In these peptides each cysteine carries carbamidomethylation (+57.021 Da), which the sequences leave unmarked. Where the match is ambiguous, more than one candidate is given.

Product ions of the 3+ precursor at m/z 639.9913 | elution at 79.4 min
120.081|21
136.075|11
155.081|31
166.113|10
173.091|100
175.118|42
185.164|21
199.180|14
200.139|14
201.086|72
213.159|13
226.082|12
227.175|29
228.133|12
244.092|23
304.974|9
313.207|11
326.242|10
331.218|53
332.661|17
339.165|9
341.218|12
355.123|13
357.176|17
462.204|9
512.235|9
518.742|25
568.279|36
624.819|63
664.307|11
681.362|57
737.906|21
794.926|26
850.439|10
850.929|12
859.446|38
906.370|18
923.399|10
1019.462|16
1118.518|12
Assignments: 175.12 y1 | 331.22 y2 | 166.11 y2++ | 332.66 y5++ | 923.40 y8 | 462.20 y8++ | 518.74 y9++ | 568.28 y10++ | 624.82 y11++ | 681.36 y12++ | 737.91 y13++ | 794.93 y14++ | 859.45 y15++ | 201.09 b2 | 313.21 y2-H2O | 906.37 y8-NH3 | 1019.46 y9-NH3 | 1118.52 y10-NH3 | 850.44 y15-H2O++ | 850.93 y15-NH3++ | 173.09 a2 | 185.16 int(LV-CO) | 199.18 int(LL-CO) | 200.14 int(NL-CO) | 213.16 int(LV) | 226.08 int(EN-H2O) | 227.18 int(LL) | 228.13 int(NL) | 244.09 int(EN) | 326.24 int(LLV) | 339.17 int(ENL-H2O) | 341.22 int(NLL) | 357.18 int(ENL)
Best candidate: AEENLLLVLGSDMSDRR
Conf.: 99%
Modifications: none
Error: -5.5 ppm
Explained intensity: 89%
Bond coverage: 11 of 16
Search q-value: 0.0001
From protein: Conserved oligomeric Golgi complex subunit 4 (Cog4, Q8R1U1)
Residues the ladder does not order: A1-E2, G10-D12, M13-D15

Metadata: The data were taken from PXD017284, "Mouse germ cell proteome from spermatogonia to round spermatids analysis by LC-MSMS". This sample is of Mus musculus origin. Experimental condition: material: male germ cells; fraction: fraction 2. Protein cleavage by trypsin. Precursors were fragmented using HCD; instrument: Q Exactive HF.